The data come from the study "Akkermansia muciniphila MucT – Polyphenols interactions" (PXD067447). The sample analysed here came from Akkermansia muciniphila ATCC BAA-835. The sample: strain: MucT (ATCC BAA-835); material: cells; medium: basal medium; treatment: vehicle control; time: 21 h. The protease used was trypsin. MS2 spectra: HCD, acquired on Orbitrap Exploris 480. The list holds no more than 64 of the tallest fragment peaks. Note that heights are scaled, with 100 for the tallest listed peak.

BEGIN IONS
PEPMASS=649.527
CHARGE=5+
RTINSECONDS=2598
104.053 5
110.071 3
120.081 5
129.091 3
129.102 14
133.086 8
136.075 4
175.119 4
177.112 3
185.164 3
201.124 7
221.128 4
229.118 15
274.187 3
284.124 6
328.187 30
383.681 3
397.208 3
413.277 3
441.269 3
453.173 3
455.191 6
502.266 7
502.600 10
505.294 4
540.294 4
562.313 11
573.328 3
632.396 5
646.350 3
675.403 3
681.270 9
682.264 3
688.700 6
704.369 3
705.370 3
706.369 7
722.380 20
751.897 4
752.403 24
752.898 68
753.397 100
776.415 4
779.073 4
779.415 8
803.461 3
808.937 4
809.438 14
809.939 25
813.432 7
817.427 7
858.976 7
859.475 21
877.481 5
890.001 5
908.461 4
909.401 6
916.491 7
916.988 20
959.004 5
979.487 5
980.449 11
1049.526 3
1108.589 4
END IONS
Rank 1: MPHGEELDAVTFYKTLYAKMDQLGMARK - 0.99
Chemical formula: C144H227N37O42S3
Source protein: FeS assembly ATPase SufC (Amuc_0487, B2UNV5)
Position in protein: 108-135
Organism: Akkermansia muciniphila
Precursor neutral mass: 3242.599 Da
Labelled peaks: 505.294: y4 | 562.313: y5 | 675.403: y6 | 803.461: y7 | 1049.526: y9 | 706.369: y12(2+) | 813.432: y14(2+) | 877.481: y15(2+) | 959.004: y16(2+) | 688.700: y17(3+) | 722.380: y18(3+) | 779.073: y20(3+) | 817.427: y21(3+) | 681.270: b6 | 455.191: b8(2+) | 129.102: y1-H2O | 104.053: imm(M) | 110.071: imm(H) | 120.081: imm(F) | 136.075: imm(Y)
Further peaks fit a co-eluting peptide: LDVLPDALKAMAAEAMKR [z=3] - 175.119: y1 | 229.118: b2 | 328.187: b3 | 441.269: b4 | 705.370: y6 | 776.415: y7